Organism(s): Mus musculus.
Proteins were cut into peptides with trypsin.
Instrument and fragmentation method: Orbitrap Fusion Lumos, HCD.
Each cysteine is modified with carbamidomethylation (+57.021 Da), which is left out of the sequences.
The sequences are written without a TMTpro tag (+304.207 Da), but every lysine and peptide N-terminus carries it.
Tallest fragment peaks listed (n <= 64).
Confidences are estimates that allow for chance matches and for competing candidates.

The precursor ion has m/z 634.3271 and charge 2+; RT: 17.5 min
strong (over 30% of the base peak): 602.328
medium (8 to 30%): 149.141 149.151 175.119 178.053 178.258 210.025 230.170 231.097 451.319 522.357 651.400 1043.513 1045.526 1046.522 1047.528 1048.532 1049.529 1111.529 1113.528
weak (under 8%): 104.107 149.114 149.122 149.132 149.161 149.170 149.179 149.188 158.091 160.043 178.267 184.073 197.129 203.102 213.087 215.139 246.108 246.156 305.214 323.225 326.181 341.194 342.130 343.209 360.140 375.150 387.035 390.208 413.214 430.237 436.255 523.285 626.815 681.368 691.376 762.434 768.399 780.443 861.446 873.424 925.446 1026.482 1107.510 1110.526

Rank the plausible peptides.
MSPAM(ox)SPAR
P(correct): 0.99
Also possible: none

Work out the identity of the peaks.
y(1)	175.119
y(2)	246.156
y(3)	343.209
y(4)	430.237
b(1)	436.255
b(2)	523.285
b(4)	691.376
b(6)	925.446
y(1)-NH3	158.091
y(3)-NH3	326.181
y(4)-NH3	413.214
y(7)-CH4SO	681.368
y(8)-CH4SO	768.399
b(3)-H2O	602.328
b(6)-CH4SO	861.446
cleaved tag	305.214

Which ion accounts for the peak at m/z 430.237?
The peak at m/z 430.237 comes from y(4), that is, the last 4 residues (SPAR), charge 1+.